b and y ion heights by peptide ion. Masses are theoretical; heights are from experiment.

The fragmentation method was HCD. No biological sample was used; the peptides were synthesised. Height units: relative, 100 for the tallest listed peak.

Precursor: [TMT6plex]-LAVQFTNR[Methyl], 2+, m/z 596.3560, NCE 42
189.1346	90	y1
303.1775	10	y2
343.2543	70	b1
404.2252	8	y3
414.2914	100	b2
513.3598	78	b3
551.2936	11	y4
641.4184	75	b4
679.3522	12	y5
778.4206	12	y6
788.4868	15	b5
849.4577	29	y7
889.5345	5	b6
1003.5774	5	b7

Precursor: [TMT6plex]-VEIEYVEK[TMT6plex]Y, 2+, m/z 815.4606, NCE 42
329.2386	41	b1
384.2287	1	y4++
458.2812	100	b2
539.3391	32	y2
571.3653	29	b3
668.3817	22	y3
700.4079	80	b4
724.9237	2	b8++
767.4501	16	y4
863.4712	38	b5
930.5134	11	y5
962.5396	13	b6
1059.5560	8	y6
1091.5822	10	b7
1172.6400	4	y7
1301.6826	3	y8

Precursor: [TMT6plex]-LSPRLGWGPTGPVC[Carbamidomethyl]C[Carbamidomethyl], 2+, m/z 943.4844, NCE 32
179.0485	14	y1
339.0791	100	y2
343.2543	65	b1
430.2863	45	b2
535.2003	35	y4
548.8269	12	b8++
592.2218	33	y5
647.8771	16	b10++
676.3878	46	b11++
724.9142	25	b12++
774.4484	83	b13++
790.3222	25	y7
847.3437	23	y8
854.4637	99	b14++
1039.6250	18	b7
1096.6465	20	b8
1294.7469	13	b10
1351.7684	14	b11
1456.6824	16	y13
1543.7145	16	y14
1547.8895	12	b13

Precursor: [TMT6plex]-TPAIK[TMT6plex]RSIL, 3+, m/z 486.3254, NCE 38
132.1019	12	y1
245.1860	5	y2
331.2179	59	b1
332.2180	7	y3
423.2921	5	y5++
479.8342	3	y6++
485.3285	48	b5++
488.3191	4	y4
499.3078	57	b3
515.3527	6	y7++
563.3790	8	b6++
563.8791	100	y8++
612.3918	5	b4
845.5770	1	y5
1126.7510	4	y8

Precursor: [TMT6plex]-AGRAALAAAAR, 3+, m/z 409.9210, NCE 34
175.1190	65	y1
246.1561	5	y2
257.6686	32	b3++
293.1871	3	b4++
301.2073	4	b1
317.1932	12	y3
328.7057	5	b5++
358.2288	4	b2
385.2477	5	b6++
388.2303	36	y4
420.7663	21	b7++
456.2849	62	b8++
459.2674	65	y5
464.2778	3	y10++
491.8034	100	b9++
527.3220	37	b10++
572.3515	24	y6
643.3886	14	y7
714.4257	18	y8
911.5624	4	b8

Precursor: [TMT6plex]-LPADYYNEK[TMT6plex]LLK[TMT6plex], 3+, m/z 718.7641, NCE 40
343.2543	100	b1
376.2757	50	y1
440.3070	4	b2
480.3545	17	y4++
489.3598	31	y2
511.3441	5	b3
544.8758	6	y5++
601.8973	11	y6++
602.4438	26	y3
626.3711	47	b4
683.4290	9	y7++
764.9606	26	y8++
776.9242	8	b9++
789.4344	12	b5
822.4741	7	y9++
833.4662	5	b10++
857.9926	6	y10++
890.0083	3	b11++
906.5190	53	y11++
952.4977	5	b6
959.7018	8	y4
1066.5406	5	b7
1088.7444	5	y5
1195.5833	6	b8
1202.7872	9	y6
1365.8506	4	y7
1528.9139	2	y8

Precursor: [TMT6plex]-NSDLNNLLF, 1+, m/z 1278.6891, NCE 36
344.2131	14	b1
431.2452	8	b2
546.2721	100	b3
659.3562	19	b4
773.3991	38	b5
887.4420	67	b6
1000.5261	15	b7
1113.6101	4	b8

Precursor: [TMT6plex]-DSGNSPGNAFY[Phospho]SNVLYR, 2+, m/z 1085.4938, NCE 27
175.1190	33	y1
338.1823	19	y2
345.1971	59	b1
432.2292	21	b2
451.2664	24	y3
489.2506	12	b3
550.3348	10	y4
603.2936	36	b4
664.3777	7	y5
690.3256	100	b5
751.4097	14	y6
787.3784	8	b6
844.3998	8	b7
958.4427	25	b8
994.4394	12	y7
1029.4799	20	b9
1141.5078	16	y8
1176.5483	13	b10
1212.5449	14	y9
1326.5878	5	y10
1383.6093	17	y11
1419.5779	6	b11
1480.6621	48	y12
1567.6941	10	y13
1620.6530	5	b13
1719.7213	10	b14
1738.7584	6	y15
1825.7905	19	y16
1832.8054	9	b15
1995.8687	9	b16

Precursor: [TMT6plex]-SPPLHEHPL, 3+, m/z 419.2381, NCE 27
132.1019	6	y1
229.1547	100	y2
316.6612	19	y5++
317.2022	28	b1
366.2136	13	y3
381.2290	29	b5++
414.2550	18	b2
445.7503	50	b6++
470.2560	3	y8++
495.2562	12	y4
514.2798	89	b7++
624.3918	34	b4
632.3151	26	y5
745.3992	6	y6
761.4507	7	b5
842.4519	3	y7
890.4933	25	b6

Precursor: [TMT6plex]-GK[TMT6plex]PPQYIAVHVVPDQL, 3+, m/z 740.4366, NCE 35
132.1019	1	y1
260.1605	7	y2
322.7284	1	b2++
375.1874	3	y3
472.2402	18	y4
483.8105	9	b5++
565.3422	22	b6++
571.3086	3	y5
621.8842	32	b7++
644.4496	6	b2
657.4027	100	b8++
706.9370	89	b9++
775.4664	22	b10++
825.0006	6	b11++
874.5348	2	b12++
1129.6770	1	b6
1242.7611	2	b7
1313.7982	4	b8
1412.8666	6	b9

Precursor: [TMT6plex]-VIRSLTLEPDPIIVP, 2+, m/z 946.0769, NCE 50
116.0706	98	y1
215.1390	23	y2
329.2386	100	b1
442.3227	43	b2
506.8394	23	b7++
571.3608	69	b8++
598.4238	23	b3
619.8871	6	b9++
677.4006	59	b10++
899.5876	18	b6
1012.6716	18	b7
1141.7142	34	b8
1353.7939	51	b10

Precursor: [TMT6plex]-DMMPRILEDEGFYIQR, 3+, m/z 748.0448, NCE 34
175.1190	52	y1
303.1775	7	y2
345.1971	29	b1
416.2616	8	y3
430.7196	31	b5++
476.2376	10	b2
487.2617	5	b6++
543.8037	4	b7++
579.3250	8	y4
607.2781	35	b3
608.3250	20	b8++
665.8384	100	b9++
730.3597	24	b10++
758.8705	22	b11++
783.4148	28	y6
818.4281	25	y13++
832.4047	45	b12++
883.9484	7	y14++
912.4574	46	y7
913.9363	42	b13++
949.4686	29	y15++
970.4784	14	b14++
1027.4844	16	y8
1034.5077	13	b15++
1156.5270	10	y9
1269.6110	5	y10
1382.6951	4	y11